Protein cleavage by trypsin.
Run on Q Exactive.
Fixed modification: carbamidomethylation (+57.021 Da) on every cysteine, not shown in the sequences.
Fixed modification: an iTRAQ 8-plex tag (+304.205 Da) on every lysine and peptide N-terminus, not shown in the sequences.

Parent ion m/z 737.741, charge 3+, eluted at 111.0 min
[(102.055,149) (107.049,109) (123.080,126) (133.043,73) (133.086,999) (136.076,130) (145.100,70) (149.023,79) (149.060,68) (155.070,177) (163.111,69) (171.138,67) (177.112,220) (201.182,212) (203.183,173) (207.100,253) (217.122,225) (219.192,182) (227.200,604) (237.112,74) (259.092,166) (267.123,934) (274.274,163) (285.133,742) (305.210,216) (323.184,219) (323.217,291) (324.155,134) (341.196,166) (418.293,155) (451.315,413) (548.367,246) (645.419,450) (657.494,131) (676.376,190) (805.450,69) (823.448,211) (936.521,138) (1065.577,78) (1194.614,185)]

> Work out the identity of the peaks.
y1 +K 451.315
y2 +P 548.367
y3 +P 645.419
y3++ 323.217
y4 +C 805.450
b1 +I 418.293
b3 +EE 676.376
b4 +F 823.448
b5 +L 936.521
b6 +E 1065.577
b7 +E 1194.614
imm(E) 102.055
imm(C(cam)) 133.043
intact tag 305.210

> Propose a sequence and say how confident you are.
- IEEFLEEVLCPPK	99%

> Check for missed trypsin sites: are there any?
Missed sites: 0.

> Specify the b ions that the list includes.
b1, b3, b4, b5, b6 and b7.